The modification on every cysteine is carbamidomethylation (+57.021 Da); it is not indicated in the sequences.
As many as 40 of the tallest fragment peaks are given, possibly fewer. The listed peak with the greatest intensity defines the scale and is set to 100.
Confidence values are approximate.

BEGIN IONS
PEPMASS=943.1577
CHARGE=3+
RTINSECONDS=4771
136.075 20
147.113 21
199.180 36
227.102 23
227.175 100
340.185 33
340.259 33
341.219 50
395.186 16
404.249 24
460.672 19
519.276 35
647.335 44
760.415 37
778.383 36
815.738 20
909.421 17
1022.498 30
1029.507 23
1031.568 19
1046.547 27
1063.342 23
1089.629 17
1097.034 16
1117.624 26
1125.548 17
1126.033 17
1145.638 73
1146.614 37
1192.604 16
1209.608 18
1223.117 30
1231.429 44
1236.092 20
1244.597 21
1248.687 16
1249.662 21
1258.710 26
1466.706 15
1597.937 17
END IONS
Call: LILPVGPAGGNQMLEQYDK[Carbamyl]LQDGSIK (0.40)
Fragment matches:
- y1, 147.113
- y4, 404.249
- y5, 519.276
- y6, 647.335
- y7, 760.415
- y9, 1046.547
- y10, 1209.608
- y12, 1466.706
- y23^2, 1244.597
- b2, 227.175
- b3, 340.259
- y23-NH3^2, 1236.092
- a2, 199.180
- imm(Y), 136.075

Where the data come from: In terms of species, the sample is from Homo sapiens. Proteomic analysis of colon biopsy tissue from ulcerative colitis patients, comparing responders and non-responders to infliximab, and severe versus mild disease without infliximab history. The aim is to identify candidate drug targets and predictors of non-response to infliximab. Proteolysis: trypsin. These are HCD spectra acquired on Orbitrap Exploris 480.